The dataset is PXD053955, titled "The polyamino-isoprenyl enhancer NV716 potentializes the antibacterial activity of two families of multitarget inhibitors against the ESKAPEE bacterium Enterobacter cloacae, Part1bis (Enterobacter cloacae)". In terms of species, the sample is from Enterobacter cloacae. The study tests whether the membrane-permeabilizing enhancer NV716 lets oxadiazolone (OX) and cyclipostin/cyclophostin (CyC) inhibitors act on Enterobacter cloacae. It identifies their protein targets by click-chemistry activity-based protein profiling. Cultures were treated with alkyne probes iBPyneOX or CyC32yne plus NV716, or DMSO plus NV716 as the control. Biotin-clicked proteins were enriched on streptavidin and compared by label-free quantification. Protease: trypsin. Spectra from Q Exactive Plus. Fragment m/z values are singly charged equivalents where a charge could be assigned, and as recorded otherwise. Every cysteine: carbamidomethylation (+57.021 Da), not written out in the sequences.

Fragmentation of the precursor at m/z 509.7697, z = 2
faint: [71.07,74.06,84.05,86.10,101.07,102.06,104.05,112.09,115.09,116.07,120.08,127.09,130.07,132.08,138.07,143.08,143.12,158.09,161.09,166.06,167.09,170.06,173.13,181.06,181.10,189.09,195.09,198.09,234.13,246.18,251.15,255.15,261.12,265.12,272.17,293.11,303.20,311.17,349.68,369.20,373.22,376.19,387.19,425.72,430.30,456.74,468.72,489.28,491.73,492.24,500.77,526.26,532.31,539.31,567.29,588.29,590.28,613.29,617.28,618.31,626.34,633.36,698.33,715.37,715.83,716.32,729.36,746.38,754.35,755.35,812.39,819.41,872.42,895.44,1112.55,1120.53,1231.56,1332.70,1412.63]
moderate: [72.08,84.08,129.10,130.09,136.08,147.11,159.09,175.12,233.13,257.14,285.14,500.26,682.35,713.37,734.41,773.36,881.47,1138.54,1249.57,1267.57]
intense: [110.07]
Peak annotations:
- 147.11: y1
- 246.18: y2
- 303.20: y3
- 532.31: y5
- 633.36: y6
- 734.41: y7
- 881.47: y8
- 285.14: b2
- 588.29: b5
- 773.36: b7
- 387.19: b7(2+)
- 872.42: b8
- 129.10: y1-H2O
- 130.09: y1-NH3
- 698.33: b6-H2O
- 755.35: b7-H2O
- 257.14: a2
- 500.77: precursor-H2O(2+)
- 72.08: imm. V
- 74.06: imm. T
- 84.05: imm. Q-NH3
- 84.08: imm. K-NH3
- 101.07: imm. Q
- 110.07: imm. H
- 120.08: imm. F
Putative peptide: HFTTTQGVK (confident, 99%)
Modified residues: none
Theoretical neutral mass: 1017.5243 Da
Mass error: +0.5 ppm
Intensity explained: 49%
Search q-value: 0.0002
Residues the ladder does not order: none